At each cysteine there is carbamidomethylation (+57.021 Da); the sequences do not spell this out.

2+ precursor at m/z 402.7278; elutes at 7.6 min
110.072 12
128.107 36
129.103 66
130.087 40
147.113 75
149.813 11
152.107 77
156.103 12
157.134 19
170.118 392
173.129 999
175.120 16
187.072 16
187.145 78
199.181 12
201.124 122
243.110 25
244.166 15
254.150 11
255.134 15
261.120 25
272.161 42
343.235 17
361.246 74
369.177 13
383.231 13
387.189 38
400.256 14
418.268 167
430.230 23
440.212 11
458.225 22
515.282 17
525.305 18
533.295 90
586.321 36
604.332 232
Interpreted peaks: 147.11 = y(1) +K; 361.25 = y(2) +K(+86.04); 418.27 = y(3) +G; 533.30 = y(4) +D; 604.33 = y(5) +A; 201.12 = b(2) +SL; 272.16 = b(3) +A; 387.19 = b(4) +D; 129.10 = y(1)-18; 130.09 = y(1)-17; 343.24 = y(2)-18; 400.26 = y(3)-18; 515.28 = y(4)-18; 586.32 = y(5)-18; 254.15 = b(3)-18; 369.18 = b(4)-18; 173.13 = a(2); 244.17 = a(3); 187.07 = int AD; 458.23 = int ADGK(+86.04)
Best hit: SLADGK(+86.04)K (prob. 0.90)
Elemental formula: C34H61N9O13; Theoretical neutral mass: 803.4389 Da; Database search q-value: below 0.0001; Order not fixed by the main ion series: S1-L2

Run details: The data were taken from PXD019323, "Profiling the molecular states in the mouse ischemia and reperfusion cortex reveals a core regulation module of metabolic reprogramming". Source organism: Mus musculus. Proteins were proteolysed with trypsin. Fragmentation by HCD; spectra measured on Q Exactive Plus.